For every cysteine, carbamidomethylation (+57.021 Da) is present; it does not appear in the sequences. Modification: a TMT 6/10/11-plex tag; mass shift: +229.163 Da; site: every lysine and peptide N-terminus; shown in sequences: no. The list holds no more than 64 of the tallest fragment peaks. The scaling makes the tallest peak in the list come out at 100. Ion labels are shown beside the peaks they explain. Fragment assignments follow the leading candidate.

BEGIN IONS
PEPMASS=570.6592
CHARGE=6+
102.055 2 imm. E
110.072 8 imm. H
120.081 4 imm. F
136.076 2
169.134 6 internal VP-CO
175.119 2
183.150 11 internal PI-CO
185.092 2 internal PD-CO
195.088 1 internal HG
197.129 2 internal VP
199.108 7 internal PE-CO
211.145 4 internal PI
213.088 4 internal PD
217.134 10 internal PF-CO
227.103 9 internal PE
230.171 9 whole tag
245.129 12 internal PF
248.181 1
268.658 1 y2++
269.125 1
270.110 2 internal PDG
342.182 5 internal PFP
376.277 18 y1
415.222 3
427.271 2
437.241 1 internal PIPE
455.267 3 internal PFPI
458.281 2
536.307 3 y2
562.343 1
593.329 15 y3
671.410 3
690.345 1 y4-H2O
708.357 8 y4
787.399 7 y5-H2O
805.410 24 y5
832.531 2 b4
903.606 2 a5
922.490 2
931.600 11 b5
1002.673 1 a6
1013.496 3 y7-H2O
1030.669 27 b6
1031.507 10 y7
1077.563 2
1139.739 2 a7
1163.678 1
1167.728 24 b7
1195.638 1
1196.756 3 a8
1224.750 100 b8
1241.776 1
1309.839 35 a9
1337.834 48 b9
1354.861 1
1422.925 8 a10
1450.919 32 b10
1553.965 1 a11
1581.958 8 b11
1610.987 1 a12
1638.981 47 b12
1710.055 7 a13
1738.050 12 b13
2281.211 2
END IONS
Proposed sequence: SSKAVVHGILMGVPVPFPIPEPDGCK (0.99)
Mods: only the fixed ones | Chemical formula: C148[13C]12H259N34[15N]3O40S2 | Calculated monoisotopic mass: 3417.9125 Da | Error: -0.3 ppm | Protein match: NPC intracellular cholesterol transporter 2 (NPC2, P61916) | Position in protein: 69-94 | Residues whose order the peaks leave open: S1-A4, P14-I19, P20-E21

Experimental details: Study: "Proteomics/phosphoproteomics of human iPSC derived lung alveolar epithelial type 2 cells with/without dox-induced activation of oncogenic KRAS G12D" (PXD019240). Organism: Homo sapiens. Experimental condition: strain: iPSC line with NKX2-1 GFP and SFTPC tdTomato reporters; material: iPSC-derived alveolar epithelial type 2 cells; genotype: doxycycline-inducible KRAS G12D in AAVS1; extract: whole proteome; tmt mix: doxycycline vs vehicle. The enzyme used for digestion was trypsin. Spectra from Q Exactive HF-X. Note that fragments of known charge are reported as if singly charged.